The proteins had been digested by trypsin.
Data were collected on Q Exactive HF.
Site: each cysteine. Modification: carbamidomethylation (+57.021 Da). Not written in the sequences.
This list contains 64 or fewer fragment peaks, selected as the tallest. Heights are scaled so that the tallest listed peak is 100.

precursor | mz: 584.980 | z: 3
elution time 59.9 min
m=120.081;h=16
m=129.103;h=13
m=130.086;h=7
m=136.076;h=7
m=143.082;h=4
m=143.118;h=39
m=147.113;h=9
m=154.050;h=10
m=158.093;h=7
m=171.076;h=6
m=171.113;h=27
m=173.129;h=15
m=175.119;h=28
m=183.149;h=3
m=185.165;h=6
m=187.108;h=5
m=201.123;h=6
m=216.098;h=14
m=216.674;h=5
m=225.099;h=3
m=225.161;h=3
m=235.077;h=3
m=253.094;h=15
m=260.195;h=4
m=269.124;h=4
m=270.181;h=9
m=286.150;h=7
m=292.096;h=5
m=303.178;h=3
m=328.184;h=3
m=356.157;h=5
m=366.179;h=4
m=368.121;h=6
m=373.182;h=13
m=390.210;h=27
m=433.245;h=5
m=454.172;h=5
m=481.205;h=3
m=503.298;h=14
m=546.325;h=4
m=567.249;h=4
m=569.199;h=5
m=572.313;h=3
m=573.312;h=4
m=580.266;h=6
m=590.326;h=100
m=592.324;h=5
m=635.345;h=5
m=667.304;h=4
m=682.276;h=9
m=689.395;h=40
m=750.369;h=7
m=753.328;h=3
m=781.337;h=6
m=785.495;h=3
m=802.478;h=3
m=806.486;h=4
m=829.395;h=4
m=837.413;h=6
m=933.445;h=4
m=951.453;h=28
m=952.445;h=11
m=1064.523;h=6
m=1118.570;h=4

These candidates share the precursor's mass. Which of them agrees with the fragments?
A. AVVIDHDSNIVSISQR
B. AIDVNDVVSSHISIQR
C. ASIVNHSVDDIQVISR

Choice A (AVVIDHDSNIVSISQR).

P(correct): 0.99
What each peak is:
- 143.118: a2
- 158.093: y1-NH3
- 171.113: b2
- 173.129: int SI-CO
- 175.119: y1
- 187.108: int VS
- 201.123: int SI
- 216.098: int SQ
- 225.099: int DH-CO
- 253.094: int DH
- 270.181: b3
- 286.150: y2-NH3
- 303.178: y2
- 328.184: int VID
- 366.179: int IDH
- 368.121: int DHD
- 373.182: y3-NH3
- 390.210: y3
- 454.172: int HDSN
- 481.205: int IDHD
- 503.298: y4
- 572.313: y5-H2O
- 590.326: y5
- 635.345: b6
- 689.395: y6
- 802.478: y7
- 837.413: b8
- 933.445: b9-H2O
- 951.453: b9